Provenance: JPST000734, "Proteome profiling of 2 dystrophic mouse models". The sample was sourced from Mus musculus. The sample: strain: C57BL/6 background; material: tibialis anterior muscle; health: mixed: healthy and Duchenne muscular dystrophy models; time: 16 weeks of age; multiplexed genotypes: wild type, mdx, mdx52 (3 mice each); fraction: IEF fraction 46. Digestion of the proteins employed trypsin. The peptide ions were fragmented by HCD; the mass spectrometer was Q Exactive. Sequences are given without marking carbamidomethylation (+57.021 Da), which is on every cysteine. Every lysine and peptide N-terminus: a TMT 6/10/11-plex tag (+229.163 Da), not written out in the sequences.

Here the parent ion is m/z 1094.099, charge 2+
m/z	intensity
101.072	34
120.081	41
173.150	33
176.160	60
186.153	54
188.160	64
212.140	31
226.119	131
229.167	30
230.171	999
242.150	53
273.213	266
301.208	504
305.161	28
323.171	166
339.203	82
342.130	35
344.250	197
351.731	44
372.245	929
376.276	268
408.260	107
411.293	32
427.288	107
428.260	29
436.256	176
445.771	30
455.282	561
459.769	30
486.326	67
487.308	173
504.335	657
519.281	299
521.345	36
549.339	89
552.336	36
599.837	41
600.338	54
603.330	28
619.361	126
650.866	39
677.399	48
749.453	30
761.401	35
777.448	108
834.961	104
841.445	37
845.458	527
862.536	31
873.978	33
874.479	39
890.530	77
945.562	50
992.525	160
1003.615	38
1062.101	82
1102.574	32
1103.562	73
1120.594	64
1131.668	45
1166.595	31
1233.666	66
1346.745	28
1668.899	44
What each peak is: y1 at 376.276, y2 at 504.335, y3 at 619.361, y5 at 845.458, y6 at 992.525, y7 at 1120.594, y8 at 1233.666, y9 at 1346.745, y12²⁺ at 834.961, b1 at 301.208, b2 at 372.245, b3 at 519.281, b6 at 841.445, y2-H2O at 486.326, y2-NH3 at 487.308, y7-H2O at 1102.574, y7-NH3 at 1103.562, b3-CH4SO at 455.282, b4-CH4SO at 552.336, b6-CH4SO at 777.448, b7-CH4SO at 890.530, b8-CH4SO at 1003.615, b9-CH4SO at 1131.668, a1 at 273.213, a2 at 344.250, prec-CH4SO²⁺ at 1062.101, internal PQ at 226.119, internal QI at 242.150, internal PPQ at 323.171, internal PQI at 339.203, internal PED at 342.130, internal PPQI at 436.256, internal PPQII at 549.339, internal PPQIIQ at 677.399, imm Q at 101.072, imm F at 120.081, intact tag at 230.171
Peptide: AAM[+15.9949]PPQIIQFPEDQK
Certainty: firm, 99%
Theoretical neutral mass: 2186.1811 Da
Source protein: Myosin light chain kinase, smooth muscle (Mylk, Q6PDN3)
Precursor neutral mass: 2186.183 Da
Residues whose order the peaks leave open: P4-Q6, P11-E12